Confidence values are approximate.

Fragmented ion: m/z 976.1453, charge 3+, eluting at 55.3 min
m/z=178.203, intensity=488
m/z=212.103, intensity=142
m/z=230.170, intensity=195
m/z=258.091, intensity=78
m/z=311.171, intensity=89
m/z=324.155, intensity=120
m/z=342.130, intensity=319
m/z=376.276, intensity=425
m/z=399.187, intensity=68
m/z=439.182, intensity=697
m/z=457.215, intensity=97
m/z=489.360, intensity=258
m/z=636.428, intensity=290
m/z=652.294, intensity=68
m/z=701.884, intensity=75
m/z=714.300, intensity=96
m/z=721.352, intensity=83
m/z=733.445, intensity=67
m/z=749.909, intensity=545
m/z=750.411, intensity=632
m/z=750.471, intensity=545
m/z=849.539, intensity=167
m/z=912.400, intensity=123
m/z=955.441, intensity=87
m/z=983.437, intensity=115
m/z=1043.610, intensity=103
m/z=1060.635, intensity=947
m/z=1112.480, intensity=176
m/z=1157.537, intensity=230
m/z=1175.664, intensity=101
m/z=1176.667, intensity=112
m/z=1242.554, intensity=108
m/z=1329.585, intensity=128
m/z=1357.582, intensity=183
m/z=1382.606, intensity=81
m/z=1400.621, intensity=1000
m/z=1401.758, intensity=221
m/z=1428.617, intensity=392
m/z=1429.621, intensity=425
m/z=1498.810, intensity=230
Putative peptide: AGDGRPC(cam)PTAESASAPPEDPNVNFLK(tmt)
Assignment confidence: almost certain
Mods: carbamidomethylation on C7 and a TMT 6/10/11-plex tag on K26
Error: +0.4 ppm
Cleavages seen: 15 of 25
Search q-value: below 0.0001
Neutral mass: 2925.414 Da
Residues whose order the peaks leave open: A1-R5, P6-C7, P8-T9, S12-S14, P17-E18, P20-N21
Marked peaks:
212.103	PN internal
230.170	whole tag
258.091	PC(cam) internal
311.171	PNV internal
324.155	PPE internal
342.130	PED internal
376.276	y1+
399.187	PTAE internal
439.182	PPED internal
457.215	b5+
489.360	y2+
636.428	y3+
652.294	PEDPNV internal
714.300	b7+
733.445	y4-NH3+
749.909	y11++
750.411	y11++ M+1
750.471	y4+
849.539	y5+
912.400	b9+
955.441	a10+
983.437	b10+
1043.610	y7-NH3+
1060.635	y7+
1112.480	b11+
1175.664	y8+
1176.667	y8+ M+1
1329.585	a14+
1357.582	b14+
1400.621	a15+
1401.758	y10+
1428.617	b15+
1429.621	b15+ M+1
1498.810	y11+

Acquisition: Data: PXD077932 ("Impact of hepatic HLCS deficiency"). This one is from Mus musculus. Experimental condition: run type: fraction series; material: liver; genotype: Hlcs floxed; time: 24 h fasted; tmt mix: eGFP-injected control and iCre-injected Hlcs liver knockout; fraction: 22. Proteolytic enzyme: trypsin. Instrument: Orbitrap Fusion Lumos (fragmentation by HCD).